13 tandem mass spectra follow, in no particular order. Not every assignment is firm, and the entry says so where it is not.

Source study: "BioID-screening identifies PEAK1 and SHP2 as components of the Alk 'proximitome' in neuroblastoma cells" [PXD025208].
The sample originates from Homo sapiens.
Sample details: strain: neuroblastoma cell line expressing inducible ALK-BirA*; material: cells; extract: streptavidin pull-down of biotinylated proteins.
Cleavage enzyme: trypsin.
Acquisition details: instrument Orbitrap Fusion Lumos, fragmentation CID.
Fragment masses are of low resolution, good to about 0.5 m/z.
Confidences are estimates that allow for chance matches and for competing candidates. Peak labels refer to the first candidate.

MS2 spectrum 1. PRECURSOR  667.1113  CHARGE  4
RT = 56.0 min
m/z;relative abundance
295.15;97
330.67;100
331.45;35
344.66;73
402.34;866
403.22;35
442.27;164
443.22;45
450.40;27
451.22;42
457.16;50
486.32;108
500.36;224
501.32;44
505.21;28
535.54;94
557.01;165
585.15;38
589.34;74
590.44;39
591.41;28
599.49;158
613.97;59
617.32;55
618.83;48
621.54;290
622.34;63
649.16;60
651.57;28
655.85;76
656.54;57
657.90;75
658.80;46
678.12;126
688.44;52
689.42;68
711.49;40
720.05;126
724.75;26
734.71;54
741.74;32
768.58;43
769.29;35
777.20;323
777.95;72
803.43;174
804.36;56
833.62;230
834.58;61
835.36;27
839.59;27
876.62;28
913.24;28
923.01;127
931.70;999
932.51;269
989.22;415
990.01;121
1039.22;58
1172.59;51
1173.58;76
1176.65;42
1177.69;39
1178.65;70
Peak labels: 535.54 [y9++], 599.49 [y10++ +Q], 655.85 [y11++ +L], 720.05 [y12++ +Q], 777.20 [y13++ +N], 833.62 [y14++ +L], 931.70 [y16++ +PV], 621.54 [y16+++], 989.22 [y17++ +D], 442.27 [b1 +[TMTpro]-H], 589.34 [b2 +F], 295.15 [b2++], 688.44 [b3 +V], 803.43 [b4 +D], 402.34 [b4++], 500.36 [b6++ +PV], 557.01 [b7++ +L], 678.12 [b9++ +NQ], 876.62 [b12++ +LQR], 443.22 [b1 isotope], 804.36 [b4 isotope]
Best candidate: [TMTpro]-HFVDPVLNQLQRPPQETGER at M+1 - 99%

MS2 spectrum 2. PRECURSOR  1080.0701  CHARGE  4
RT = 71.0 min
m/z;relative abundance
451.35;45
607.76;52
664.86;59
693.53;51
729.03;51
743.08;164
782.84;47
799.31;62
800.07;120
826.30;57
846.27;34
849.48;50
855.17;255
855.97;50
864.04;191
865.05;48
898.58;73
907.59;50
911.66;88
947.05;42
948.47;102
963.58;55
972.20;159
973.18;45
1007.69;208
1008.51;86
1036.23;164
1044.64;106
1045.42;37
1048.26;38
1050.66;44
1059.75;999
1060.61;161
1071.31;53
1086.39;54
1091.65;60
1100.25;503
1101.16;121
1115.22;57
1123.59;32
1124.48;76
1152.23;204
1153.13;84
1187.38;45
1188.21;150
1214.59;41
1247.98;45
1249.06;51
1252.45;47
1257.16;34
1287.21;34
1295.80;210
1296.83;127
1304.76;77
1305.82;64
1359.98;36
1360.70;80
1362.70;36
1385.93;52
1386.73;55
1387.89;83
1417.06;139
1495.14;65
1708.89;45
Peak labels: 451.35 [y1 +K[TMTpro]], 911.66 [y12++], 947.05 [y13++ +A], 1059.75 [y15++ +PQ], 1152.23 [y17++ +GQ], 1252.45 [y19++ +EA], 1417.06 [y22++ +LES], 849.48 [b5], 948.47 [b6 +V], 1214.59 [b8 +EH], 664.86 [b9++ +N], 693.53 [b10++ +G], 743.08 [b11++ +V], 864.04 [b13++ +LE], 972.20 [b15++ +SE], 1007.69 [b16++ +A], 1036.23 [b17++ +G], 1100.25 [b18++ +Q], 1304.76 [b22++], 855.17 [y11++ or b13-H2O++], 1295.80 [y20++ or b22-H2O++]
Best candidate: [TMTpro]-VMSNLVEHNGVLESEAGQPQALGSSGTC[Methylthio]SSLK[TMTpro]K[TMTpro] at M+1 - 99%

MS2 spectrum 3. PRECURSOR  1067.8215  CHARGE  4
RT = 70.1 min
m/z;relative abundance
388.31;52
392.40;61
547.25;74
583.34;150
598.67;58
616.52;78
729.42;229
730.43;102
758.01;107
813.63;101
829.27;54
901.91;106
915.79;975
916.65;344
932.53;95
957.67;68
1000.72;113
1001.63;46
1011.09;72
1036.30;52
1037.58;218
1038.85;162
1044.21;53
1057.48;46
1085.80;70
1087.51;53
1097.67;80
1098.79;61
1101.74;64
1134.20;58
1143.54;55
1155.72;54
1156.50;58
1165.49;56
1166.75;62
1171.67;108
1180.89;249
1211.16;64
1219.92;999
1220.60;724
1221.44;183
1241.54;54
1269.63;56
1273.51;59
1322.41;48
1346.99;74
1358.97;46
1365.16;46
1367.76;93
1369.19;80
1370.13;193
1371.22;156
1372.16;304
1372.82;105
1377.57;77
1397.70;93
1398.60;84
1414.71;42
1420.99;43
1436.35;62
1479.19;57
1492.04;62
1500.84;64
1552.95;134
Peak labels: 547.25 [y4], 1165.49 [y7 +AK[TMTpro]D], 583.34 [y7++], 1367.76 [y9 +SD], 758.01 [y10++ +F], 1037.58 [y15++], 1219.92 [y19++], 813.63 [y19+++], 957.67 [y20+++ +K[TMTpro]], 1000.72 [y21+++ +E], 392.40 [b1 +[TMTpro]-S], 616.52 [b3 +SH], 729.42 [b4 +L], 1155.72 [b8], 1397.70 [b10 +IE], 915.79 [b11++ +K[TMTpro]], 1097.67 [b15++], 1377.57 [b20++], 730.43 [b4 isotope], 1398.60 [b10 isotope]
Best candidate: [TMTpro]-SSHLPTEVIEK[TMTpro]PPAVPVSFEFSDAK[TMTpro]DENER at M+1 - 15%; [TMTpro]-SSHLPTEVIEK[TMTpro]PPAVPVSFEFSDAK[TMTpro]DEN[Deamidated]ER - 10%; something unlisted - 75%

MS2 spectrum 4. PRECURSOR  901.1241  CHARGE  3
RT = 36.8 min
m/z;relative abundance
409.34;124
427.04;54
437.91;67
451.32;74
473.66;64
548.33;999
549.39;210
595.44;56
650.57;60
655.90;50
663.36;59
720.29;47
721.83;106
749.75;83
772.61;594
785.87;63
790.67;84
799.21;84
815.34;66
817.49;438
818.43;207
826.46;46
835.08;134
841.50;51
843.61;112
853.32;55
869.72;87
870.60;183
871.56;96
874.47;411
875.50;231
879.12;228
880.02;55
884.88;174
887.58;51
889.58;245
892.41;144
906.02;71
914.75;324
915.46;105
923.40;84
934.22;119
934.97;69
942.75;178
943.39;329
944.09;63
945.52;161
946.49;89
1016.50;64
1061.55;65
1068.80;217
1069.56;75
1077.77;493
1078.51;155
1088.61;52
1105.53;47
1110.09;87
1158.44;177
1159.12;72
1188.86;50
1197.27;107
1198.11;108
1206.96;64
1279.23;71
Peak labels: 451.32 [y1 +K[TMTpro]], 548.33 [y2 +P], 663.36 [y3 +D], 817.49 [y5 +PG], 409.34 [y5++], 874.47 [y6 +G], 437.91 [y6++], 945.52 [y7 +A], 1016.50 [y8 +A], 1061.55 [y19++], 843.61 [b16++], 879.12 [b17++ +A], 914.75 [b18++ +A], 942.75 [b19++ +G], 1077.77 [b22++ +PGD], 815.34 [b8-NH3], 772.61 [b14++ or y21+++], 1158.44 [y21++ or y10], 549.39 [y2 isotope], 818.43 [y5 isotope], 875.50 [y6 isotope], 946.49 [y7 isotope]
Best candidate: QEEPPPGPQRPDQSAAAAGPGDPK[TMTpro] - 90%

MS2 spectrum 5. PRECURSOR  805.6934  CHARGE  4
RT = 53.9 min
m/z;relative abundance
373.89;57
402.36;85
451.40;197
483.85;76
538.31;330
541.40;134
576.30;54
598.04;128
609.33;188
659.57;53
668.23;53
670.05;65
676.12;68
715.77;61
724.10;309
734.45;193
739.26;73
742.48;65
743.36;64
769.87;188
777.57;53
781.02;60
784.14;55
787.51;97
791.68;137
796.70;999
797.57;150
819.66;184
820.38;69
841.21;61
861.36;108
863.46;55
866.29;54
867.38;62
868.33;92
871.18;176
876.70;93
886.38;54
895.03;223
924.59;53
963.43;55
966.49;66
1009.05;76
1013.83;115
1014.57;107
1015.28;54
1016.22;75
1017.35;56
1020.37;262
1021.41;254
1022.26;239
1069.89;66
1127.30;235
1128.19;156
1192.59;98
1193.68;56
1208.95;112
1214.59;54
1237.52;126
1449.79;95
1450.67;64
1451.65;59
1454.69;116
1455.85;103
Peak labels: 451.40 [y1 +K[TMTpro]], 538.31 [y2 +S], 609.33 [y3 +A], 373.89 [y4++ +H], 402.36 [y5++ +G], 966.49 [y6 +Y], 483.85 [y6++], 791.68 [y12++], 841.21 [y13++ +V], 876.70 [y14++ +A], 734.45 [b8++], 769.87 [b9++ +A], 819.66 [b10++ +V], 1127.30 [b16++], 1208.95 [b17++ +Y], 1237.52 [b18++ +G], 867.38 [y14-H2O++], 1449.79 [b8-H2O], 541.40 [b4++ or y7++], 598.04 [b5++ or y8++]
Best candidate: [TMTpro]-NK[TMTpro]ETLGSEAVSSNVIDYGHASK[TMTpro] at M+1 - 98%

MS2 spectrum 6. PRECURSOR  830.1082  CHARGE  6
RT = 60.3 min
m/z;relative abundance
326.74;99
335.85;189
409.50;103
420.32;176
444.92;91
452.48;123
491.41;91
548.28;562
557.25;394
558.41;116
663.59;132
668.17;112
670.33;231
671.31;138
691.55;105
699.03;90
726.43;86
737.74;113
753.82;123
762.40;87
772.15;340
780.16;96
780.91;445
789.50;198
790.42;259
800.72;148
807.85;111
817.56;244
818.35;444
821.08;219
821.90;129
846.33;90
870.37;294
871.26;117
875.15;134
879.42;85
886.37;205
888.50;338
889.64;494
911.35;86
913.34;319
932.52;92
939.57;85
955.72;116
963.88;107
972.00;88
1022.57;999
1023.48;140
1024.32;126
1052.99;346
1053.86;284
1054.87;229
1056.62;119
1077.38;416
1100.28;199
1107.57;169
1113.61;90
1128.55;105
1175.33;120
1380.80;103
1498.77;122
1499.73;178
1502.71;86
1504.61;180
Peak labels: 548.28 [y2 +PK[TMTpro]], 663.59 [y3 +D], 762.40 [y4 +V], 932.52 [y6 +GL], 1107.57 [y21+++], 420.32 [b1 +[TMTpro]-D], 557.25 [b2 +H], 670.33 [b3 +I], 335.85 [b3++], 817.56 [b4 +F], 409.50 [b4++], 888.50 [b5 +A], 444.92 [b5++], 772.15 [b12++], 870.37 [b5-H2O], 558.41 [b2 isotope], 871.26 [b5-H2O isotope]
Best candidate: [TMTpro]-DHIFAPGNPSSDLDHTWTNSK[TMTpro]PPK[TMTpro]EDQN[Deamidated]GLVDPK[TMTpro] at M+1 - 55%; [TMTpro]-DHIFAPGN[Deamidated]PSSDLDHTWTNSK[TMTpro]PPK[TMTpro]EDQNGLVDPK[TMTpro] at M+1 - 25%; something unlisted - 20%

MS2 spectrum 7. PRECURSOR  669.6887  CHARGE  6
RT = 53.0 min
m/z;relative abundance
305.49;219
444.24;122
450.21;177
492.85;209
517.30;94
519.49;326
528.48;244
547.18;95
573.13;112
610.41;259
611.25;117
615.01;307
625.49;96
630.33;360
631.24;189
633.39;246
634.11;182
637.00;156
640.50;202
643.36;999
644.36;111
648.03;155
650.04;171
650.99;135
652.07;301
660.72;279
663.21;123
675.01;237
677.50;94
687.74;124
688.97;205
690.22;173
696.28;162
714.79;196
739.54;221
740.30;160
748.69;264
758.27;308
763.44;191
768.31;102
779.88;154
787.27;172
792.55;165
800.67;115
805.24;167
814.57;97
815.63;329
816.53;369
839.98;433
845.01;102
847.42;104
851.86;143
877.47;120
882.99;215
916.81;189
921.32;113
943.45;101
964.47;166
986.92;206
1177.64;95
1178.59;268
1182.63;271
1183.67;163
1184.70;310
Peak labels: 444.24 [y4], 630.33 [y6 +GE], 758.27 [y8 +GA], 815.63 [y9 +G], 943.45 [y10 +Q], 643.36 [y16+++], 688.97 [y17+++ +H], 816.53 [y21+++], 839.98 [y22+++ +A], 610.41 [b3 +[TMTpro]-APH], 492.85 [b6++ +WTS], 528.48 [b7++ +A], 633.39 [b9++ +PL], 748.69 [b11++ +TE], 611.25 [b3 isotope], 631.24 [y6 isotope]
Best candidate: [TMTpro]-APHWTSAPLTEASAHSHPPEIK[TMTpro]DQGGAGEGLVR at M+1 - 99%

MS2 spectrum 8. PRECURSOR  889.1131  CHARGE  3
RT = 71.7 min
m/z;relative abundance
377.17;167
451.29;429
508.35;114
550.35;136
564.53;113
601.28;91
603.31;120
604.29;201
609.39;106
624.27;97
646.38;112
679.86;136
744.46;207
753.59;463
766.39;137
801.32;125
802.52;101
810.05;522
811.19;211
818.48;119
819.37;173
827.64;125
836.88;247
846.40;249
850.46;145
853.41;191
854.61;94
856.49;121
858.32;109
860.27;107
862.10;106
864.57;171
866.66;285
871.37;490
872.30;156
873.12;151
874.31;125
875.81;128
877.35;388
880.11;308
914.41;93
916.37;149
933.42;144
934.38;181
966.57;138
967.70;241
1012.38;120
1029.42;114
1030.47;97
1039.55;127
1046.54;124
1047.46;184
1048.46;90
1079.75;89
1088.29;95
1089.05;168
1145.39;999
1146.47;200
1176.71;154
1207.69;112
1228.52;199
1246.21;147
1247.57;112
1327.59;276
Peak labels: 604.29 [y5], 819.37 [y7 +SQ], 934.38 [y8 +D], 1047.46 [y9 +L], 646.38 [b3 +[TMTpro]-IEV], 846.40 [b5 +EA], 1247.57 [b9], 753.59 [b11++ +EE], 810.05 [b12++ +I], 866.66 [b13++ +L], 967.70 [b15++ +DS], 1089.05 [b17++ +QN[Deamidated]], 1145.39 [b18++ +L], 1246.21 [b20++ +NS], 916.37 [y8-H2O], 1029.42 [y9-H2O], 679.86 [b10-H2O++], 744.46 [b11-H2O++], 818.48 [a5], 1048.46 [y9 isotope]
Best candidate: [TMTpro]-IEVEADGQTEEILDSQN[Deamidated]LNSR - 30%; [TMTpro]-IEVEADGQTEEILDSQ[Deamidated]NLNSR - 25%; [TMTpro]-IEVEADGQTEEILDSQNLN[Deamidated]SR - 20%; something unlisted - 25%
The site of the modification is ambiguous.

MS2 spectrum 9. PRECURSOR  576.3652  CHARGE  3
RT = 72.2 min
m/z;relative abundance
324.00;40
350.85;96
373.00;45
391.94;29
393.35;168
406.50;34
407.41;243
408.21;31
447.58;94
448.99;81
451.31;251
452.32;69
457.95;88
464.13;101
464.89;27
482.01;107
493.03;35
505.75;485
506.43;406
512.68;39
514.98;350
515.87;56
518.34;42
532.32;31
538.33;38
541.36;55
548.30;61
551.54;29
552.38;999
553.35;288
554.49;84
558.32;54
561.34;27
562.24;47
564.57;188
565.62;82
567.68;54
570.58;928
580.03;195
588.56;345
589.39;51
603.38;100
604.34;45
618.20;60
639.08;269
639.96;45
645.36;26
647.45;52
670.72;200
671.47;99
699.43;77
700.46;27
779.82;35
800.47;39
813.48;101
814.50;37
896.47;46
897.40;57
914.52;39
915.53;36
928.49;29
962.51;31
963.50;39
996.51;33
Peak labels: 451.31 [y1 +K[TMTpro]], 552.38 [y2 +T], 699.43 [y3 +F], 647.45 [b4], 914.52 [b7 +PAV], 457.95 [b7++], 558.32 [b3-H2O], 448.99 [b7-H2O++], 548.30 [a3], 452.32 [y1 isotope], 553.35 [y2 isotope], 700.46 [y3 isotope]
Best candidate: [TMTpro]-ITGAPAVIFTK[TMTpro] at M+1 - 98%

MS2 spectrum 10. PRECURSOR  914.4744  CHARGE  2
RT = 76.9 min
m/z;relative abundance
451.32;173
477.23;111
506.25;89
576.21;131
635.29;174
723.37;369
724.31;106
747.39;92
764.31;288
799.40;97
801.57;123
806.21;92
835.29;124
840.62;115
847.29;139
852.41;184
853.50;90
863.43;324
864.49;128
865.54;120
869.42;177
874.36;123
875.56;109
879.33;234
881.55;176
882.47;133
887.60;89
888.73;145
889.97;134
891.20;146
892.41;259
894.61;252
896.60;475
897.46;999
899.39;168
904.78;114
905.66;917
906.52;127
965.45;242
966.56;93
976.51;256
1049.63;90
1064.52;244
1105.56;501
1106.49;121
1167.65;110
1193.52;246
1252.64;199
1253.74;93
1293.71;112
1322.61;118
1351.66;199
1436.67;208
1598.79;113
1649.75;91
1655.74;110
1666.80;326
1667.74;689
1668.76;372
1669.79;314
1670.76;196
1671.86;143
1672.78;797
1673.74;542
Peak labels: 477.23 [y5], 576.21 [y6 +V], 723.37 [y7 +F], 852.41 [y8 +E], 965.45 [y9 +L], 1064.52 [y10 +V], 1193.52 [y11 +E], 1322.61 [y12 +Q[Deamidated]], 1436.67 [y13 +N], 506.25 [b2 +[TMTpro]-SN], 635.29 [b3 +Q[Deamidated]], 764.31 [b4 +E], 863.43 [b5 +V], 976.51 [b6 +L], 1105.56 [b7 +E], 1252.64 [b8 +F], 1351.66 [b9 +V], 747.39 [b4-NH3], 905.66 [prec-H2O++], 724.31 [y7 isotope], 853.50 [y8 isotope], 864.49 [b5 isotope], 966.56 [y9 isotope], 1106.49 [b7 isotope], 1253.74 [b8 isotope]
Best candidate: [TMTpro]-SNQ[Deamidated]EVLEFVTSGGR - 95%; [TMTpro]-SN[Deamidated]QEVLEFVTSGGR - 5%
The site of the modification is ambiguous.

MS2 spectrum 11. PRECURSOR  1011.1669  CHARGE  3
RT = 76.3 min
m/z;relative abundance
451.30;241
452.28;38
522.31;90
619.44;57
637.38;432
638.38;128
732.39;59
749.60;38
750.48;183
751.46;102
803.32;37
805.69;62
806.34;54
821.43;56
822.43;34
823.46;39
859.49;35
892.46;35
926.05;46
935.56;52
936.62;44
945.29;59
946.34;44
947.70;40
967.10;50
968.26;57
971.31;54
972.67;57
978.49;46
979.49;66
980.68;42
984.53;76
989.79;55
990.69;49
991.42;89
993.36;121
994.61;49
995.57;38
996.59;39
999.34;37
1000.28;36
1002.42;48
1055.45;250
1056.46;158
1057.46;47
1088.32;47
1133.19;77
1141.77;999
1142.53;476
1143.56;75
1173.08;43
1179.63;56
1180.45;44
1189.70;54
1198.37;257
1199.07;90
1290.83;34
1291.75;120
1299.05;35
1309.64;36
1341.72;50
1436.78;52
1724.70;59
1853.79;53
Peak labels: 451.30 [y1 +K[TMTpro]], 522.31 [y2 +A], 637.38 [y3 +N[Deamidated]], 750.48 [y4 +I], 821.43 [y5 +A], 935.56 [y6 +N], 1179.63 [y8 +DE], 892.46 [b5], 1055.45 [b6 +Y], 984.53 [b14++], 1141.77 [b17++ +ENA], 1198.37 [b18++ +I], 619.44 [y3-H2O], 732.39 [y4-H2O], 823.46 [y12-H2O++], 452.28 [y1 isotope], 638.38 [y3 isotope], 751.46 [y4 isotope], 822.43 [y5 isotope], 1056.46 [b6 isotope], 1180.45 [y8 isotope]
Best candidate: [TMTpro]-VEEDDYPSEELLEDENAIN[Deamidated]AK[TMTpro] - 90%

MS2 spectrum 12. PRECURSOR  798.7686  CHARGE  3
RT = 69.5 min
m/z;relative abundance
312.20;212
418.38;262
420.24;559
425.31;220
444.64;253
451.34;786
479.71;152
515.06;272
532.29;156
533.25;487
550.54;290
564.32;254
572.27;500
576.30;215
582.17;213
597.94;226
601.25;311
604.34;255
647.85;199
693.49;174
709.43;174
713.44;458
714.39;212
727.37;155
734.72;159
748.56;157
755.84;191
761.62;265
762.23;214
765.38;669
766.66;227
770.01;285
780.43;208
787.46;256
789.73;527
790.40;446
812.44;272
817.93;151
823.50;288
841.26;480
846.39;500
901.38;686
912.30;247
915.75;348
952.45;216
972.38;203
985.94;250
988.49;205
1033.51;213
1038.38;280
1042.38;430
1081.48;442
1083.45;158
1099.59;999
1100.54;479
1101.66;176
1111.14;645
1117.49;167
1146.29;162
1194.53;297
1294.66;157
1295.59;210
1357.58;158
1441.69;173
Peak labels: 451.34 [y1 +K[TMTpro]], 564.32 [y2 +L], 713.44 [y3 +C[Methylthio]], 812.44 [y4 +V], 1294.66 [y10], 647.85 [y10++], 988.49 [y18++], 418.38 [b1 +[TMTpro]-L], 572.27 [b3 +PG], 1099.59 [b9], 550.54 [b9++], 727.37 [b13++], 755.84 [b14++ +G], 841.26 [b16++ +AV], 915.75 [b17++ +C[Methylthio]], 714.39 [y3 isotope], 1100.54 [b9 isotope]
Best candidate: [TMTpro]-LPGQEGAAAPGEAGAVC[Methylthio]LK[TMTpro] at M+1 - 90%

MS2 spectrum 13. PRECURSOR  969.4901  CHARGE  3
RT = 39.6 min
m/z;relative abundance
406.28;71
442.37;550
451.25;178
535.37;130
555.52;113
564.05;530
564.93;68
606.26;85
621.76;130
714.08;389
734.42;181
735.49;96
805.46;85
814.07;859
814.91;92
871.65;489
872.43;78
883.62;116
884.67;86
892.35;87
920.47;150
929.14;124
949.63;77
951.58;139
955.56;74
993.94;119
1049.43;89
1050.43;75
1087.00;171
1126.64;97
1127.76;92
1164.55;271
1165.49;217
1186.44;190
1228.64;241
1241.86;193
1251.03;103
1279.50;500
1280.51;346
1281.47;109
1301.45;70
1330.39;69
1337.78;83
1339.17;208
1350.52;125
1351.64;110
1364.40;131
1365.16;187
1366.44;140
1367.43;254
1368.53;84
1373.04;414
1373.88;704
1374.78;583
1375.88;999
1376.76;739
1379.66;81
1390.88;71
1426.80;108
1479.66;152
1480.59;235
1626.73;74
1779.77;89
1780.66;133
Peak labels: 451.25 [y1 +K[TMTpro]], 883.62 [y2 +K[TMTpro]], 442.37 [y2++], 1126.64 [y4 +QD], 564.05 [y4++], 1426.80 [y7 +GQD], 714.08 [y7++], 1626.73 [y9 +AE], 814.07 [y9++], 871.65 [y10++ +D], 929.14 [y11++ +D], 993.94 [y12++ +E], 1087.00 [y14++ +GE], 1186.44 [y16++ +AQ], 1251.03 [y17++ +E], 406.28 [b1 +[TMTpro]-T], 535.37 [b2 +E], 606.26 [b3 +A], 734.42 [b4 +Q], 920.47 [b6 +GE], 1049.43 [b7 +E], 1164.55 [b8 +D], 1279.50 [b9 +D], 1350.52 [b10 +A], 1479.66 [b11 +E], 1779.77 [b14 +GQD], 1241.86 [y5 or y17-H2O++], 735.49 [b4 isotope], 1050.43 [b7 isotope], 1165.49 [b8 isotope], 1280.51 [b9 isotope], 1351.64 [b10 isotope]
Best candidate: [TMTpro]-TEAQGEEDDAEGQDQDK[TMTpro]K[TMTpro] at M+1 - 98%